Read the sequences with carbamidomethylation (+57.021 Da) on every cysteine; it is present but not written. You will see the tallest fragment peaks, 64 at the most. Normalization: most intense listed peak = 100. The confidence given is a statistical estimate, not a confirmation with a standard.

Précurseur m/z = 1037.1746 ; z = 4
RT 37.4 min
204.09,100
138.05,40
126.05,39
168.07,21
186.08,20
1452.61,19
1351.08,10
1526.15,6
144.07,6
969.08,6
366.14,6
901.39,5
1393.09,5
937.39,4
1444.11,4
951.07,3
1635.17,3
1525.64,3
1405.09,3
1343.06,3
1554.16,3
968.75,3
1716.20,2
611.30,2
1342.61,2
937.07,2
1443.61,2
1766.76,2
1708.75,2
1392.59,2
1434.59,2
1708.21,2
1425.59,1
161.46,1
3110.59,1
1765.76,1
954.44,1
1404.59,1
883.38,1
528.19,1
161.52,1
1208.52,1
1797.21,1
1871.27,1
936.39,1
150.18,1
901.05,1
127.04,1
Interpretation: unassigned

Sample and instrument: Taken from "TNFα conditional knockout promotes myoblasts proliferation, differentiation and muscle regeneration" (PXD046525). Taxonomy: Mus musculus. Sample details: material: primary myoblasts; genotype: floxed control (Tnf flox); time: 2 days differentiation; extract: cytoplasmic protein fraction. The digest was prepared with trypsin. Precursors were fragmented using HCD; instrument: Orbitrap Exploris 480.